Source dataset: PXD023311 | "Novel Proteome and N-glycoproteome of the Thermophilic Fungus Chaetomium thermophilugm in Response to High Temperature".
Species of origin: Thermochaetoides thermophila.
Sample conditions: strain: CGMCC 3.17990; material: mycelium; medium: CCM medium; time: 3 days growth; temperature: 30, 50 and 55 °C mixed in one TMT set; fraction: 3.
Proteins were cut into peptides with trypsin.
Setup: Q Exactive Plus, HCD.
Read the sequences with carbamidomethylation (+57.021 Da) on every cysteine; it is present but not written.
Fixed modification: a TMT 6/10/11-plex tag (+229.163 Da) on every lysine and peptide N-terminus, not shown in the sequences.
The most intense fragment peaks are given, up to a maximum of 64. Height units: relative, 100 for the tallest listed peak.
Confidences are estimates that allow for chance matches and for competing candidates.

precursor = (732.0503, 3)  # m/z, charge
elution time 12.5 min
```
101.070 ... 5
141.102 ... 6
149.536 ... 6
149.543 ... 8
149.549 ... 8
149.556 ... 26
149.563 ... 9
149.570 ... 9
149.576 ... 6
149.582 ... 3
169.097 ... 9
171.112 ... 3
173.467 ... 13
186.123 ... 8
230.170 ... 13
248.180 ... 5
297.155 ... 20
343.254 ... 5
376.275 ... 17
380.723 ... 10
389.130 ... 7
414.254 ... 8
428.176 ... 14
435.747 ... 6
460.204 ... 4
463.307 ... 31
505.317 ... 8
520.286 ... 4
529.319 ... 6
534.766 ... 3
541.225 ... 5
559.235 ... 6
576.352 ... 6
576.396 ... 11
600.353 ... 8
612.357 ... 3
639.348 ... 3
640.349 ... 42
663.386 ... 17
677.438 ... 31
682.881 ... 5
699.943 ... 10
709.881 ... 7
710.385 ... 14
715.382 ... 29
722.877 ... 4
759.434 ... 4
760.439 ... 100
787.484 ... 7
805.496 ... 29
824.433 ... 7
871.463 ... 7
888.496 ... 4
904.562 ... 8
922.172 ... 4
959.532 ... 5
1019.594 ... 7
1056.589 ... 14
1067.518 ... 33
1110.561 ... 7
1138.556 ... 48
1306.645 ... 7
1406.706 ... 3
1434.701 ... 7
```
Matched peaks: 101.070 imm. Q, 141.102 internal AP-CO, 169.097 internal AP, 230.170 cleaved tag, 297.155 internal PAQ, 376.275 y(1), 380.723 y(5)++, 414.254 b(2), 428.176 internal PSQD, 435.747 y(6)-H2O++, 505.317 y(2), 520.286 y(8)-NH3++, 576.352 y(3), 612.357 a(4), 640.349 b(4), 663.386 y(4), 760.439 y(5), 824.433 b(6), 871.463 y(6)-NH3, 888.496 y(6), 959.532 y(7), 1056.589 y(8), 1067.518 b(8), 1110.561 a(9), 1138.556 b(9), 1306.645 b(11), 1406.706 a(12), 1434.701 b(12)
Sequence: PSPEPSQDAPAQPSAEK (99%)
Modified residues: only the fixed ones; Chemical formula: C89[13C]8H154N22[15N]2O33; Error: -1.3 ppm; Intensity explained: 55%; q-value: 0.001; Source protein: Mitochondrial import inner membrane translocase subunit TIM50 (CTHT_0074700, G0SI68); Position in protein: 64-80; Taxon: Chaetomium thermophilum; Observed mass: 2193.129 Da